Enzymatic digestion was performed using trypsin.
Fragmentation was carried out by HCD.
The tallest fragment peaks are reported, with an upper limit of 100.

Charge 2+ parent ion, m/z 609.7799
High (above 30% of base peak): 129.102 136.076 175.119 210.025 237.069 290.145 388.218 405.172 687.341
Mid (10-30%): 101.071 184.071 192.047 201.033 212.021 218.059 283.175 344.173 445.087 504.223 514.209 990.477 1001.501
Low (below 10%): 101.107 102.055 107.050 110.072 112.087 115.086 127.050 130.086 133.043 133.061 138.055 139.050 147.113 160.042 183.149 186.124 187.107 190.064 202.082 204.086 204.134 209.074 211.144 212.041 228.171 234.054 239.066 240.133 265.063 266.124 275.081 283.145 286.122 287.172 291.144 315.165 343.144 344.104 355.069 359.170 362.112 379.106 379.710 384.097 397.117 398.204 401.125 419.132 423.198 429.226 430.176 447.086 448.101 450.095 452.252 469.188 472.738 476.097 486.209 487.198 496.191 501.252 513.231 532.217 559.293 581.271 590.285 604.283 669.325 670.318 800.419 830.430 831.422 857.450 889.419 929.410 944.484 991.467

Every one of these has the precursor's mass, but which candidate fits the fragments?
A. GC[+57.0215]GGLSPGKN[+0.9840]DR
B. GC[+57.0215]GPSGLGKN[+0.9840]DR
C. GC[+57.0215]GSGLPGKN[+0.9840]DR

C, which is GC[+57.0215]GSGLPGKN[+0.9840]DR.

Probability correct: 99%
Marked peaks:
- 290.145: y2
- 687.341: y6
- 175.119: y1
- 405.172: y3
- 1001.501: y10
- 218.059: b2
- 184.071: int GSG-18
- 504.223: a6
- 344.173: y6(2+)
- 514.209: b6-18
- 283.175: int PGK
- 857.450: y8
- 190.064: a2
- 590.285: y5
- 944.484: y9
- 501.252: y10(2+)
- 398.204: int PGKN[+0.9840]
- 670.318: y6-17
- 315.165: int GSGL
- 669.325: y6-18
- 362.112: b4
- 133.043: imm C(cam)
- 800.419: y7
- 929.410: b10
- 275.081: b3
- 532.217: b6
- 112.087: imm R-17
- 101.107: imm K
- 472.738: y9(2+)
- 581.271: y11(2+)
- 513.231: int PGKN[+0.9840]D
- 429.226: y8(2+)
- 202.082: int GSG
- 401.125: b5-18
- 419.132: b5
- 344.104: b4-18